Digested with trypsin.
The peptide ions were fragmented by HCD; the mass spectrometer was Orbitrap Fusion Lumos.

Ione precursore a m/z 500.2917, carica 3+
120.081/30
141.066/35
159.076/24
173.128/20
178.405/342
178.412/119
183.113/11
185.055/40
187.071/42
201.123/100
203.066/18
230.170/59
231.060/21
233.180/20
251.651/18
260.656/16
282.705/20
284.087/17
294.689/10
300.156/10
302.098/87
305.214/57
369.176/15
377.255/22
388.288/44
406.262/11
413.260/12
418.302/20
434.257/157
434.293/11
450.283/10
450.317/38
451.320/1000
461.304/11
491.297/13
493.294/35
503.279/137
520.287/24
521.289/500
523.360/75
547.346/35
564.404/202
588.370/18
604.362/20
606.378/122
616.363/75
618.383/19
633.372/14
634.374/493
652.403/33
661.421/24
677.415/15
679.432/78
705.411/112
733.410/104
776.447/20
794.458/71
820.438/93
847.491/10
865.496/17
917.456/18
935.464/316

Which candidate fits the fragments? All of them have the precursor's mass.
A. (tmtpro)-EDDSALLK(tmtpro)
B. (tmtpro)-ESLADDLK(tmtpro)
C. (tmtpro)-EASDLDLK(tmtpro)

B fits best. b and y ions with a match: 5 for A, 12 for B and 7 for C.

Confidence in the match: confident
Labelled peaks:
ion	m/z
y1+ +K(tmtpro)	451.32
y2+ +L	564.40
y2++	282.71
y3+ +D	679.43
y4+ +D	794.46
y5+ +A	865.50
b1+ +(tmtpro)-E	434.26
b2+ +S	521.29
b3+ +L	634.37
b4+ +A	705.41
b5+ +D	820.44
b6+ +D	935.46
y1-NH3+	434.29
y3-H2O+	661.42
y4-H2O+	776.45
y5-H2O+	847.49
b2-H2O+	503.28
b3-H2O+	616.36
b6-H2O+	917.46
a1+	406.26
a2+	493.29
a3+	606.38
a4+	677.42
int AD-CO	159.08
int SL-CO	173.13
int SL-H2O	183.11
int AD	187.07
int SL	201.12
int DD-CO	203.07
int DD	231.06
int LAD	300.16
int ADD	302.10
intact tag	305.21